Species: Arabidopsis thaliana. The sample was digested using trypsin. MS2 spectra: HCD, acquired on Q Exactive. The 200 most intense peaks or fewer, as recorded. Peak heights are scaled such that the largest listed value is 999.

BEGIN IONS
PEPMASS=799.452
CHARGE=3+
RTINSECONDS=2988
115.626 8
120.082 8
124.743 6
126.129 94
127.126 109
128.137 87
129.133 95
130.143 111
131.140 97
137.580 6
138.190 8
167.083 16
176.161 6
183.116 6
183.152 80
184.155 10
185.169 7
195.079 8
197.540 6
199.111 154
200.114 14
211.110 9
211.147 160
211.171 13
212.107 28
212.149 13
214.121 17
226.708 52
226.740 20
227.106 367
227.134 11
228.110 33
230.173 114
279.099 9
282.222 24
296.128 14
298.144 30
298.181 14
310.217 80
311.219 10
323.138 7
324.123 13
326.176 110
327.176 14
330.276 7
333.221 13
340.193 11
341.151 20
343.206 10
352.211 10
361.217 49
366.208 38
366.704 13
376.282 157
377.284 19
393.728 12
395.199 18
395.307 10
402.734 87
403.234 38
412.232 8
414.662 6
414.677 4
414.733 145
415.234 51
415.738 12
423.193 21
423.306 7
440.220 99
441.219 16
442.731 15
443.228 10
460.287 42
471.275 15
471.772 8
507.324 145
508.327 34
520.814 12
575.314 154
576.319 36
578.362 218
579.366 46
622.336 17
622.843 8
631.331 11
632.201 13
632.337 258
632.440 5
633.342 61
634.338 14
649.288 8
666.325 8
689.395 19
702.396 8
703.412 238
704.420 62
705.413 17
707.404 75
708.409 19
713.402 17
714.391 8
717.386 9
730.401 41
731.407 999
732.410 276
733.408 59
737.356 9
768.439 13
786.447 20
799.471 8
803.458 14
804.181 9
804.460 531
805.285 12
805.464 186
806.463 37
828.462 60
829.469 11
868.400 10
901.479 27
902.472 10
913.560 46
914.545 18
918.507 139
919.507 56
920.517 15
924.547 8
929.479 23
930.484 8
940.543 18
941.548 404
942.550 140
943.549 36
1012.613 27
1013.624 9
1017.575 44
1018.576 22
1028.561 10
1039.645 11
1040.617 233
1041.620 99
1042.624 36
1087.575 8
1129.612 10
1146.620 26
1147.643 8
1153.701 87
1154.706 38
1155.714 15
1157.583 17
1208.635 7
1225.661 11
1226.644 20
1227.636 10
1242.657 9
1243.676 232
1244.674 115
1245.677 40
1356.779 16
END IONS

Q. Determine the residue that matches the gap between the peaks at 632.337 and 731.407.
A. Subtraction gives 99.070, which matches the residue mass of valine (V) (99.068).

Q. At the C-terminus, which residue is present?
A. Residue: lysine (K).

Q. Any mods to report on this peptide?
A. Yes, report a TMT 6/10/11-plex tag on the N-terminus and a TMT 6/10/11-plex tag on K18.

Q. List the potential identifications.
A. (+229.16)-MVDGVPLVIPEVNPEAMK(+229.16) (very likely)

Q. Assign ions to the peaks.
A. 126.129 reporter ion | 127.126 reporter ion | 128.137 reporter ion | 129.133 reporter ion | 130.143 reporter ion | 131.140 reporter ion | 183.152 internal PL-28 | 184.155 internal PL-28 M+1 | 199.111 internal PE-28 | 200.114 internal PE-28 M+1 | 211.147 internal PL | 212.107 internal NP | 212.149 internal PL M+1 | 214.121 internal VN | 227.106 internal PE | 228.110 internal PE M+1 | 230.173 cleaved tag | 298.144 internal PEA | 310.217 internal VPL | 311.219 internal VPL M+1 | 323.138 internal NPE-18 | 326.176 internal PEV | 327.176 internal PEV M+1 | 333.221 a1 | 340.193 internal IPE | 341.151 internal NPE | 361.217 b1 | 376.282 y1 | 377.284 y1 M+1 | 393.728 y5-18^2 | 402.734 y5^2 | 403.234 y5^2 M+1 | 423.306 internal PLVI | 440.220 internal PEVN | 441.219 internal PEVN M+1 | 460.287 b2 | 507.324 y2 | 508.327 y2 M+1 | 575.314 b3 | 576.319 b3 M+1 | 578.362 y3 | 579.366 y3 M+1 | 622.336 y9^2 | 622.843 y9^2 M+1 | 632.337 b4 | 633.342 b4 M+1 | 634.338 b4 M+2 | 666.325 internal PEVNPE | 689.395 y4-18 | 703.412 a5 | 704.420 a5 M+1 | 705.413 a5 M+2 | 707.404 y4 | 708.409 y4 M+1 | 713.402 b5-18 | 731.407 b5 | 732.410 b5 M+1 | 733.408 b5 M+2 | 786.447 y5-18 | 799.471 parent^3 | 804.460 y5 | 805.464 y5 M+1 | 806.463 y5 M+2 | 828.462 b6 | 829.469 b6 M+1 | 901.479 y6-17 | 902.472 y6-17 M+1 | 913.560 a7 | 918.507 y6 | 919.507 y6 M+1 | 920.517 y6 M+2 | 941.548 b7 | 942.550 b7 M+1 | 943.549 b7 M+2 | 1012.613 a8 | 1013.624 a8 M+1 | 1017.575 y7 | 1018.576 y7 M+1 | 1040.617 b8 | 1041.620 b8 M+1 | 1042.624 b8 M+2 | 1146.620 y8 | 1153.701 b9 | 1154.706 b9 M+1 | 1155.714 b9 M+2 | 1225.661 y9-18 | 1226.644 y9-17 | 1227.636 y9-17 M+1 | 1243.676 y9 | 1244.674 y9 M+1 | 1245.677 y9 M+2

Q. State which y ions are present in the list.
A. y1, y2, y3, y4, y5, y6, y7, y8 and y9.

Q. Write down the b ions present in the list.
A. b1, b2, b3, b4, b5, b6, b7, b8 and b9.